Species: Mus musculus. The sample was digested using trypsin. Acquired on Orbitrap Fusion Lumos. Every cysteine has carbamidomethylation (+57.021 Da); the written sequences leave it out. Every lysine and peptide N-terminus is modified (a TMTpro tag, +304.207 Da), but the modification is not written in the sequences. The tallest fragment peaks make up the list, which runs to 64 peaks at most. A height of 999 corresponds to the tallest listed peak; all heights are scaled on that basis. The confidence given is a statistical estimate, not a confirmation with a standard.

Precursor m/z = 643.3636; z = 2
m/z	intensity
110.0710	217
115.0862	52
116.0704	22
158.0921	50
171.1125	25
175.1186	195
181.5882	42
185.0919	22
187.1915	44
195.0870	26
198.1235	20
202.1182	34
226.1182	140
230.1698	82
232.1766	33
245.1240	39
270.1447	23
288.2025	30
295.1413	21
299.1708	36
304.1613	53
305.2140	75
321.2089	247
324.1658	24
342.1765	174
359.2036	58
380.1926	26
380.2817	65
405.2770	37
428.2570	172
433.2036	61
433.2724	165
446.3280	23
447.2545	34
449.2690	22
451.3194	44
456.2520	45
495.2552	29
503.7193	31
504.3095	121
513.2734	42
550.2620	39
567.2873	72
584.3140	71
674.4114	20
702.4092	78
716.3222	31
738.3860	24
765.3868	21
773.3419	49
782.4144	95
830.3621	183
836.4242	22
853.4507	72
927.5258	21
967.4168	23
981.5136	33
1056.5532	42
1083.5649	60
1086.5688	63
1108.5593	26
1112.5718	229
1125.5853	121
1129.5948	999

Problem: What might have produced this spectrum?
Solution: QAPTPQPSR 0.98

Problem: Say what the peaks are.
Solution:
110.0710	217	?
115.0862	52	?
116.0704	22	?
158.0921	50	y1-NH3
171.1125	25	?
175.1186	195	y1
181.5882	42	?
185.0919	22	?
187.1915	44	?
195.0870	26	?
198.1235	20	?
202.1182	34	?
226.1182	140	?
230.1698	82	?
232.1766	33	?
245.1240	39	y2-NH3
270.1447	23	internal APT
288.2025	30	?
295.1413	21	?
299.1708	36	?
304.1613	53	?
305.2140	75	whole tag
321.2089	247	?
324.1658	24	?
342.1765	174	y3-NH3
359.2036	58	y3
380.1926	26	?
380.2817	65	?
405.2770	37	a1
428.2570	172	?
433.2036	61	?
433.2724	165	b1
446.3280	23	?
447.2545	34	?
449.2690	22	?
451.3194	44	?
456.2520	45	?
495.2552	29	?
503.7193	31	?
504.3095	121	b2
513.2734	42	?
550.2620	39	?
567.2873	72	y5-NH3
584.3140	71	y5
674.4114	20	a4
702.4092	78	b4
716.3222	31	?
738.3860	24	?
765.3868	21	y7-NH3
773.3419	49	?
782.4144	95	y7
830.3621	183	?
836.4242	22	y8-NH3
853.4507	72	y8
927.5258	21	b6
967.4168	23	?
981.5136	33	?
1056.5532	42	?
1083.5649	60	?
1086.5688	63	?
1108.5593	26	?
1112.5718	229	?
1125.5853	121	?
1129.5948	999	?

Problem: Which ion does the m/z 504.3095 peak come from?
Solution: m/z 504.3095 is identified as b2, representing the first 2 residues (QA), charge 1+.